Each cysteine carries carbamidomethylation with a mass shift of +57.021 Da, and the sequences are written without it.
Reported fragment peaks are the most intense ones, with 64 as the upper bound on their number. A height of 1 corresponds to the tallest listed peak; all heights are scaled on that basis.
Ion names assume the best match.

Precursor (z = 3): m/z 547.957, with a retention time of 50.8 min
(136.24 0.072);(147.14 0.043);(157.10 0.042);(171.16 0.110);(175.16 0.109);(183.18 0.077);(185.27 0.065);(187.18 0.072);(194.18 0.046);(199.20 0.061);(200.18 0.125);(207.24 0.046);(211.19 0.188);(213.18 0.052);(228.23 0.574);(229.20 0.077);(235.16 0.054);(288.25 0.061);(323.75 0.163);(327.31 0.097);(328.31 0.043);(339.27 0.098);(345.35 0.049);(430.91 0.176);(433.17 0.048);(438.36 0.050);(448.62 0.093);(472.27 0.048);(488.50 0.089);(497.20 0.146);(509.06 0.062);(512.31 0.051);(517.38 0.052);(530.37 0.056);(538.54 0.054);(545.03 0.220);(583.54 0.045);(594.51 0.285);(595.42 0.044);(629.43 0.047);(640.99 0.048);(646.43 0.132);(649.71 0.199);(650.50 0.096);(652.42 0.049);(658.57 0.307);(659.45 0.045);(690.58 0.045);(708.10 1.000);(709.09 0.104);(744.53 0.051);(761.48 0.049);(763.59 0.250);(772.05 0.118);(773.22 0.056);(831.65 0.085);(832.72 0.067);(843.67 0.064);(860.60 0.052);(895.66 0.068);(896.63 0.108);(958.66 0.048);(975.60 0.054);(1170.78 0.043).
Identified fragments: 175.16 y1 +R, 517.38 y4 +GRE, 646.43 y5 +E, 323.75 y5^2+, 761.48 y6 +D, 860.60 y7 +V, 430.91 y7^2+, 975.60 y8 +D, 488.50 y8^2+, 545.03 y9^2+ +I, 594.51 y10^2+ +V, 658.57 y11^2+ +Q, 708.10 y12^2+ +V, 772.05 y13^2+ +Q, 228.23 b2 +VQ, 327.31 b3 +V, 157.10 y1-H2O, 629.43 y5-NH3, 211.19 b2-NH3, 438.36 b4-NH3, 200.18 a2
Candidates:
1. VQVQVIDVDEGRER (confident, 99%)
Modifications: none
Calculated mass: 1640.8482 Da
Explained intensity: 56%
Backbone bonds with an ion: 11 of 13
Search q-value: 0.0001
Taxon: Deinococcus radiodurans
Neutral mass: 1640.849 Da
Order not fixed by the main ion series: G11-E13

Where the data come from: Sample from Deinococcus radiodurans R1 = ATCC 13939 = DSM 20539. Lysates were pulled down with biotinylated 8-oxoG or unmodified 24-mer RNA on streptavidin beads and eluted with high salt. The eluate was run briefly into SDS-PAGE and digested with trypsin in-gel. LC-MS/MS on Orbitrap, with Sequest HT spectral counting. The proteins were cleaved with trypsin. The experiment used HCD for fragmentation. Fragment tolerance: 0.5 m/z.